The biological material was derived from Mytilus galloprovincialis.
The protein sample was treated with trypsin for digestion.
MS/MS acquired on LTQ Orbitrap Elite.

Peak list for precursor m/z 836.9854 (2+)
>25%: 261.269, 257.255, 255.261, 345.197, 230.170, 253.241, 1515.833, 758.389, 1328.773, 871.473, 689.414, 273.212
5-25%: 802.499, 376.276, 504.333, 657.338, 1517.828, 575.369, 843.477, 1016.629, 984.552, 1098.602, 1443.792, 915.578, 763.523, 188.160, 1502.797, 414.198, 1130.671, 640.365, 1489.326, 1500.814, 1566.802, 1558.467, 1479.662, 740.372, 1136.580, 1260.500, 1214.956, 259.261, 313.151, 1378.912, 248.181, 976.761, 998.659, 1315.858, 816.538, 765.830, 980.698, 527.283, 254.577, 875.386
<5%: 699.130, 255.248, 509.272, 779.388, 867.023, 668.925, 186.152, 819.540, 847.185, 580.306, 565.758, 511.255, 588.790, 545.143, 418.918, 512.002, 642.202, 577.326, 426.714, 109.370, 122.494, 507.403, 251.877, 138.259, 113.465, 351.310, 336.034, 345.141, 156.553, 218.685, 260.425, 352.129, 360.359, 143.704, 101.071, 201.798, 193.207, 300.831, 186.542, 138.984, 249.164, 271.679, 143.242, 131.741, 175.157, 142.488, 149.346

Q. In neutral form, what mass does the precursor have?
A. Computed: 1671.956 Da. Method: (m/z − 1.00728) × 2.

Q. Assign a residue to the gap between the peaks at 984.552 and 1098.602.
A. With a residue mass of 114.043, asparagine (N) matches the gap of 114.050.

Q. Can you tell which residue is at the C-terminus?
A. Lysine, i.e. K.

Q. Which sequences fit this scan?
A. (+229.16)-DPTNTLINAQK(+229.16)
Confidence: high, 99%

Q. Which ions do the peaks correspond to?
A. immonium Q at 101.071 | whole tag at 230.170 | int. PTN at 313.151 | b1 at 345.197 | y1 at 376.276 | int. PTNT at 414.198 | y2 at 504.333 | int. PTNTL at 527.283 | y3 at 575.369 | int. PTNTLI at 640.365 | b4 at 657.338 | y4 at 689.414 | b5-H2O at 740.372 | b5 at 758.389 | y5 at 802.499 | a6 at 843.477 | b6 at 871.473 | y6 at 915.578 | b7 at 984.552 | y7 at 1016.629 | b8 at 1098.602 | y8 at 1130.671 | y10 at 1328.773

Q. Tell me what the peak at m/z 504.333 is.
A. What appears at m/z 504.333 is y2, namely the last 2 residues (QK), charge 1+.

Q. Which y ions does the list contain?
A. y1, y2, y3, y4, y5, y6, y7, y8 and y10.

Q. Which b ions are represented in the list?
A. b1, b4, b5, b6, b7 and b8.

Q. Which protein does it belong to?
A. Collagen, type VI, alpha (MGAL_10B046108, A0A8B6EL31), residues 764 to 774.